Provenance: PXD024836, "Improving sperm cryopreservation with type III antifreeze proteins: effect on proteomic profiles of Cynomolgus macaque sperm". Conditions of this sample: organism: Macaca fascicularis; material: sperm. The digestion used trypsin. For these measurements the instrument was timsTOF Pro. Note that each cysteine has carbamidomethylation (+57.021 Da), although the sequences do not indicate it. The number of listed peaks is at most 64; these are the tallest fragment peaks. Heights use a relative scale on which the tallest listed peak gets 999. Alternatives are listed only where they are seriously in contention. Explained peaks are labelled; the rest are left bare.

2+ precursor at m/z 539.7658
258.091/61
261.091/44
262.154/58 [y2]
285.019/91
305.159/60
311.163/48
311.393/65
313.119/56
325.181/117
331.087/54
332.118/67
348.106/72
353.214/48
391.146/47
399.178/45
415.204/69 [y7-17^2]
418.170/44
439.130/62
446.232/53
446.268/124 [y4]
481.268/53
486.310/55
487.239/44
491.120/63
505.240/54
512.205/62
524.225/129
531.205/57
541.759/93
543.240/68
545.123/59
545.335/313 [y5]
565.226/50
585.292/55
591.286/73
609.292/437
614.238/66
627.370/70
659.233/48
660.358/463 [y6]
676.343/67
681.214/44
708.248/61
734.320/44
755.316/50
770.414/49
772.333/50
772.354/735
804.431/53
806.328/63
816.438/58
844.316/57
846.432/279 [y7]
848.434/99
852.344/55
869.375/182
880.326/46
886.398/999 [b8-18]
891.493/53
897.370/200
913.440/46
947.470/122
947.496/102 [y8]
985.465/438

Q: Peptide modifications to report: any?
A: Nope.

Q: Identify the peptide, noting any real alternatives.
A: MTWDVALSR
Estimated confidence: very strong
Alternatives: none close